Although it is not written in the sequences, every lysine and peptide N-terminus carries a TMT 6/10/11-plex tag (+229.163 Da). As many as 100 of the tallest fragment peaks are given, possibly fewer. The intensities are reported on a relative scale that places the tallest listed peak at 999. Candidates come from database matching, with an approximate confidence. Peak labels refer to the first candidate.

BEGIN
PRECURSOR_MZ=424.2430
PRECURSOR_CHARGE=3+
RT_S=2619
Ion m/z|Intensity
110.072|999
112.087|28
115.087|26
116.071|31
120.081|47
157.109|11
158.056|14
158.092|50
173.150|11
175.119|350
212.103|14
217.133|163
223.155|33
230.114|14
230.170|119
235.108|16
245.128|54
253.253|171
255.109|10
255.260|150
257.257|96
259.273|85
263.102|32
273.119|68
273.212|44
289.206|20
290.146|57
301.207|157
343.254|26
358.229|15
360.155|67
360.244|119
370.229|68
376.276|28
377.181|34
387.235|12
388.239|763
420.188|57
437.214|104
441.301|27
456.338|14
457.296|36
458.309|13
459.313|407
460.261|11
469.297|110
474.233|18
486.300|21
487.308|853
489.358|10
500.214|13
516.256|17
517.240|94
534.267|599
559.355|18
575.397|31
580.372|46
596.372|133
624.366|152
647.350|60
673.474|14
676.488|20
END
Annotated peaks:
175.12	y1 +R
290.15	y2 +D
437.21	y3 +F
534.27	y4 +P
647.35	y5 +L
301.21	b1 +A
388.24	b2 +S
487.31	b3 +V
624.37	b4 +H
157.11	y1-H2O
158.09	y1-NH3
273.12	y2-NH3
420.19	y3-NH3
516.26	y4-H2O
517.24	y4-NH3
370.23	b2-H2O
469.30	b3-H2O
273.21	a1
360.24	a2
459.31	a3
596.37	a4
217.13	int PF-CO
235.11	int FD-CO
245.13	int PF
263.10	int FD
360.16	int PFD
110.07	imm(H)
112.09	imm(R-NH3)
120.08	imm(F)
230.17	intact tag
Peptide call: ASVHLPFDR (99%)
PTMs: only the fixed ones | Elemental formula: C55[13C]4H92N15[15N]O15 | Theoretical neutral mass: 1269.7033 Da | Precursor error: +3.1 ppm | Intensity explained: 84% | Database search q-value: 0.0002

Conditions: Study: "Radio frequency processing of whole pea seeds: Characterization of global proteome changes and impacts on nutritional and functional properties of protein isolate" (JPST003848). Origin (species): Lathyrus oleraceus subsp. oleraceus. Conditions of this sample: material: seed protein isolate. Proteins were proteolysed with trypsin. Analysis was carried out on Q Exactive.